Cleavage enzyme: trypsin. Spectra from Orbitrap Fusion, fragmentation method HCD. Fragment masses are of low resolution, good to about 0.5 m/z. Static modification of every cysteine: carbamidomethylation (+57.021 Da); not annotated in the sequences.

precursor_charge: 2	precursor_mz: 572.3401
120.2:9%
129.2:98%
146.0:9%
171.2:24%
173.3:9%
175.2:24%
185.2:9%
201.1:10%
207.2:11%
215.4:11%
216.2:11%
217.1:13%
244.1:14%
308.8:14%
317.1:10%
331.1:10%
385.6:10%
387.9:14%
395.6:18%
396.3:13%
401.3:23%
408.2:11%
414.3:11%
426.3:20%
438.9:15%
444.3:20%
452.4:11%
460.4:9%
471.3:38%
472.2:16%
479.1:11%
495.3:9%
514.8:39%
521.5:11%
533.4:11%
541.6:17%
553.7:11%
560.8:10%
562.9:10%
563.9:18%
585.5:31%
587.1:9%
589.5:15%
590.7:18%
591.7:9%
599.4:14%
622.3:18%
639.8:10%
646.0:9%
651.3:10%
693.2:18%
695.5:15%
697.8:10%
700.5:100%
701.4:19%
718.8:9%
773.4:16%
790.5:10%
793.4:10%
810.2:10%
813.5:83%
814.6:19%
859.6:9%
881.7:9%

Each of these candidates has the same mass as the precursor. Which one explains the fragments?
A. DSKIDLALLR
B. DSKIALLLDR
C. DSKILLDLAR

Candidate A, DSKIDLALLR.

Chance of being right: 99%
Fragment matches:
y6	700.5
y7	813.5
y9++	514.8
y8++	471.3
y5	585.5
y1	175.2
y3	401.3
b4-H2O	426.3
b4	444.3
y6 M+1	701.4
y7 M+1	814.6
b3	331.1